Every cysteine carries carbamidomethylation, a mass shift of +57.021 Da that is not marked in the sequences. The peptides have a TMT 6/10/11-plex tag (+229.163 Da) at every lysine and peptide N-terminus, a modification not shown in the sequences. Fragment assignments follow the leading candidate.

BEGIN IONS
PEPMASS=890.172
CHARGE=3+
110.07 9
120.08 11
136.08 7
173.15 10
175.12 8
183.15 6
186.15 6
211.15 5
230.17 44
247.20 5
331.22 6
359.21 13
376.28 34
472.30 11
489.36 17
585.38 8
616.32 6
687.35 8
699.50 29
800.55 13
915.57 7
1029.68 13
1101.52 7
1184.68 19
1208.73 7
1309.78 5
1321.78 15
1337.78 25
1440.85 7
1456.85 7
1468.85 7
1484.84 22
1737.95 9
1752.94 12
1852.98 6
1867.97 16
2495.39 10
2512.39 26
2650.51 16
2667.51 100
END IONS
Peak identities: none made
Top hit: not identified
Neutral mass: 2667.494 Da

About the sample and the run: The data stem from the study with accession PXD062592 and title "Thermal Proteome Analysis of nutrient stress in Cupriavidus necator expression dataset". Sample from Cupriavidus necator H16. Sample details: strain: H16; material: cells. Digestion of the proteins employed trypsin. Instrument = Q Exactive. The software merged each recognised isotope cluster into one peak at charge 1.